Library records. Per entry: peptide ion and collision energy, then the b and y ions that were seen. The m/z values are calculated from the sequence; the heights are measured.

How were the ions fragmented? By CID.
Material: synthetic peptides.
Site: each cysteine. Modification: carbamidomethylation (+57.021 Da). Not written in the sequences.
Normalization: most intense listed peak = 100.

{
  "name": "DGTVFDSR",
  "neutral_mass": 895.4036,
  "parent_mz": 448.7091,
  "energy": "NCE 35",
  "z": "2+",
  "mz": [173.056, 262.151, 274.103, 312.161, 362.685, 373.172, 377.178, 391.196, 520.240, 524.246, 623.315, 635.267, 724.362],
  "intensity": [2.0, 14.0, 25.0, 1.0, 6.0, 35.0, 16.0, 1.0, 7.0, 100.0, 42.0, 5.0, 3.0],
  "assignment": ["b2+", "y2+", "b3+", "y5++", "y6++", "b4+", "y3+", "y7++", "b5+", "y4+", "y5+", "b6+", "y6+"]
}

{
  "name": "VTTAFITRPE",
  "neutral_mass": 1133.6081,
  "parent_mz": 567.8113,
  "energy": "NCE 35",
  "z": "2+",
  "mz": [201.123, 245.113, 373.208, 381.711, 401.214, 417.229, 445.758, 467.753, 494.285, 502.262, 518.277, 520.277, 615.346, 633.361, 734.408, 762.414, 833.452, 890.509, 934.499, 987.562],
  "intensity": [3.0, 51.0, 6.0, 3.0, 30.0, 1.0, 11.0, 8.0, 5.0, 57.0, 3.0, 12.0, 33.0, 13.0, 10.0, 28.0, 6.0, 100.0, 13.0, 1.0],
  "assignment": ["b2+", "y2+", "b4+", "y6++", "y3+", "y7++", "b8++", "y8++", "b9++", "y4+", "y9++", "b5+", "y5+", "b6+", "b7+", "y6+", "y7+", "b8+", "y8+", "b9+"]
}

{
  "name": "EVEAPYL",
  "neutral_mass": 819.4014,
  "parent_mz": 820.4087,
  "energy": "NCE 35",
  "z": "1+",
  "mz": [295.165, 358.161, 392.218, 429.198, 463.255, 526.251, 592.298, 689.314],
  "intensity": [5.0, 6.0, 100.0, 7.0, 16.0, 3.0, 5.0, 16.0],
  "assignment": ["y2+", "b3+", "y3+", "b4+", "y4+", "b5+", "y5+", "b6+"]
}

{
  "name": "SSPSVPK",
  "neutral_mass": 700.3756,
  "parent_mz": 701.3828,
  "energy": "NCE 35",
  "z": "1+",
  "mz": [244.166, 272.124, 343.234, 359.156, 430.266, 458.225, 527.319, 555.277, 614.351],
  "intensity": [100.0, 2.1, 7.3, 4.2, 14.6, 25.0, 85.4, 3.1, 2.1],
  "assignment": ["y2+", "b3+", "y3+", "b4+", "y4+", "b5+", "y5+", "b6+", "y6+"]
}

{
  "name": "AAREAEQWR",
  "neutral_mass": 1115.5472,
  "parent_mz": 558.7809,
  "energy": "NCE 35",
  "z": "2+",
  "mz": [175.119, 299.183, 314.656, 345.172, 361.198, 378.685, 409.693, 428.225, 471.725, 487.744, 489.257, 499.262, 523.262, 618.299, 628.305, 689.337, 756.363, 818.379, 942.443],
  "intensity": [27.5, 24.6, 4.3, 4.3, 26.1, 4.3, 7.2, 21.7, 37.7, 31.9, 97.1, 29.0, 33.3, 33.3, 100.0, 82.6, 92.8, 73.9, 73.9],
  "assignment": ["y1+", "b3+", "b6++", "y5++", "y2+", "b7++", "y6++", "b4+", "b8++", "y7++", "y3+", "b5+", "y8++", "y4+", "b6+", "y5+", "b7+", "y6+", "b8+"]
}

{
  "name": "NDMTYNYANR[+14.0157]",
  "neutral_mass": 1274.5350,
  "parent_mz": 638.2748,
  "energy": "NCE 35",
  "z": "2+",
  "mz": [189.135, 230.077, 303.178, 326.164, 361.118, 374.215, 407.696, 458.220, 462.165, 523.740, 537.278, 581.253, 625.229, 651.321, 739.272, 814.384, 902.335, 915.432, 973.372, 1046.472, 1087.415],
  "intensity": [11.0, 15.0, 19.0, 11.0, 44.0, 42.0, 3.0, 4.0, 56.0, 18.0, 39.0, 100.0, 18.0, 56.0, 10.0, 83.0, 13.0, 94.0, 7.0, 17.0, 10.0],
  "assignment": ["y1+", "b2+", "y2+", "y5++", "b3+", "y3+", "y6++", "y7++", "b4+", "y8++", "y4+", "y9++", "b5+", "y5+", "b6+", "y6+", "b7+", "y7+", "b8+", "y8+", "b9+"]
}

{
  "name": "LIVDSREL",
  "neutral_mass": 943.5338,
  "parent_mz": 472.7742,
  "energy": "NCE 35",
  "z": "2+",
  "mz": [227.175, 326.244, 359.690, 407.227, 416.232, 417.246, 441.271, 504.278, 619.305, 684.404, 718.373, 813.446, 831.457],
  "intensity": [35.0, 6.0, 6.0, 8.0, 3.0, 3.0, 5.0, 6.0, 22.0, 2.0, 100.0, 4.0, 2.0],
  "assignment": ["b2+", "b3+", "y6++", "b7++", "y7++", "y3+", "b4+", "y4+", "y5+", "b6+", "y6+", "b7+", "y7+"]
}

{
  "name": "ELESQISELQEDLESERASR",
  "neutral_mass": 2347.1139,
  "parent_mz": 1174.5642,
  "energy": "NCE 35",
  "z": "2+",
  "mz": [333.188, 372.177, 459.209, 489.289, 587.267, 618.332, 660.313, 700.351, 705.364, 716.855, 787.383, 824.892, 834.406, 881.434, 916.426, 945.464, 947.490, 988.980, 1008.474, 1029.510, 1043.992, 1053.501, 1062.517, 1087.508, 1157.568, 1191.560, 1286.611, 1319.619, 1401.638, 1432.703, 1561.745, 1643.765, 1648.777, 1761.861],
  "intensity": [2.0, 1.0, 2.0, 9.0, 3.0, 2.0, 3.0, 5.0, 22.0, 17.0, 4.0, 3.0, 5.0, 12.0, 6.0, 4.0, 100.0, 81.0, 1.0, 9.0, 3.0, 10.0, 20.0, 1.0, 49.0, 2.0, 5.0, 2.0, 8.0, 11.0, 2.0, 2.0, 3.0, 1.0],
  "assignment": ["y3+", "b3+", "b4+", "y4+", "b5+", "y5+", "y11++", "b6+", "y6+", "y12++", "b7+", "y14++", "y7+", "y15++", "b8+", "y16++", "y8+", "y17++", "b17++", "b9+", "b18++", "y18++", "y9+", "b19++", "b10+", "y10+", "b11+", "y11+", "b12+", "y12+", "y13+", "b14+", "y14+", "y15+"]
}

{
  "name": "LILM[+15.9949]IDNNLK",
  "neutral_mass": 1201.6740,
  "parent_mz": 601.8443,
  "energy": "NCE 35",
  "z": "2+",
  "mz": [227.175, 260.197, 302.158, 340.259, 358.701, 374.240, 432.218, 487.295, 488.283, 488.760, 545.302, 715.406, 716.394, 829.449, 863.429, 943.492, 976.513, 1056.576, 1089.597],
  "intensity": [99.0, 29.0, 6.0, 90.0, 8.0, 11.0, 93.0, 27.0, 77.0, 23.0, 100.0, 3.0, 6.0, 17.0, 3.0, 22.0, 54.0, 20.0, 4.0],
  "assignment": ["b2+", "y2+", "y5++", "b3+", "y6++", "y3+", "y7++", "b4+", "y4+", "y8++", "y9++", "b6+", "y6+", "b7+", "y7+", "b8+", "y8+", "b9+", "y9+"]
}

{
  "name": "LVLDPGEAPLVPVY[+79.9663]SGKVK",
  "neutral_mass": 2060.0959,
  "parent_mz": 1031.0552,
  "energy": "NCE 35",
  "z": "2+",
  "mz": [441.271, 518.330, 538.324, 669.365, 724.388, 761.359, 762.397, 795.425, 810.923, 860.428, 868.437, 892.477, 924.979, 957.481, 958.002, 974.513, 1005.562, 1056.549, 1104.630, 1169.633, 1266.686, 1300.751, 1337.723, 1466.766, 1523.787, 1620.840],
  "intensity": [1.0, 2.0, 1.0, 2.0, 7.0, 10.0, 4.0, 23.0, 100.0, 3.0, 7.0, 5.0, 6.0, 86.0, 16.0, 2.0, 8.0, 10.0, 39.0, 3.0, 45.0, 3.0, 13.0, 1.0, 1.0, 7.0],
  "assignment": ["b4+", "y5+", "b5+", "y12++", "b7+", "y6+", "y14++", "b8+", "y15++", "y7+", "y16++", "b9+", "y17++", "y8+", "b18++", "y18++", "b10+", "y9+", "b11+", "y10+", "y11+", "b13+", "y12+", "y13+", "y14+", "y15+"]
}

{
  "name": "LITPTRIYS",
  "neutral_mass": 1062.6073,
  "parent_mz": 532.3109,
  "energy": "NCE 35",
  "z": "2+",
  "mz": [227.175, 269.113, 269.653, 328.223, 368.703, 382.197, 398.258, 419.227, 425.276, 475.769, 479.790, 639.346, 682.425, 736.399, 795.509, 837.446, 958.572],
  "intensity": [25.0, 5.0, 1.0, 27.0, 5.0, 1.0, 2.0, 58.0, 5.0, 22.0, 44.0, 2.0, 3.0, 63.0, 15.0, 100.0, 5.0],
  "assignment": ["b2+", "y2+", "y4++", "b3+", "y6++", "y3+", "b7++", "y7++", "b4+", "y8++", "b8++", "y5+", "b6+", "y6+", "b7+", "y7+", "b8+"]
}

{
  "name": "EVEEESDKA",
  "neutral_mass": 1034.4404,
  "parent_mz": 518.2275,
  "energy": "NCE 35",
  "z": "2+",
  "mz": [210.608, 218.150, 229.118, 333.177, 339.651, 358.161, 404.172, 420.209, 453.706, 473.704, 487.203, 549.251, 616.246, 678.294, 703.278, 807.337, 818.305, 906.405, 946.400],
  "intensity": [35.0, 15.0, 11.0, 30.0, 7.0, 4.0, 47.0, 100.0, 9.0, 39.0, 13.0, 86.0, 8.0, 83.0, 16.0, 54.0, 21.0, 2.0, 6.0],
  "assignment": ["y4++", "y2+", "b2+", "y3+", "y6++", "b3+", "y7++", "y4+", "y8++", "b8++", "b4+", "y5+", "b5+", "y6+", "b6+", "y7+", "b7+", "y8+", "b8+"]
}

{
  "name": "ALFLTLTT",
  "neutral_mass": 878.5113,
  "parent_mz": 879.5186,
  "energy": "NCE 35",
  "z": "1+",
  "mz": [332.197, 435.245, 445.281, 546.329, 548.329, 659.413, 695.397, 760.460],
  "intensity": [3.8, 2.5, 6.2, 27.5, 2.5, 100.0, 7.5, 87.5],
  "assignment": ["b3+", "y4+", "b4+", "b5+", "y5+", "b6+", "y6+", "b7+"]
}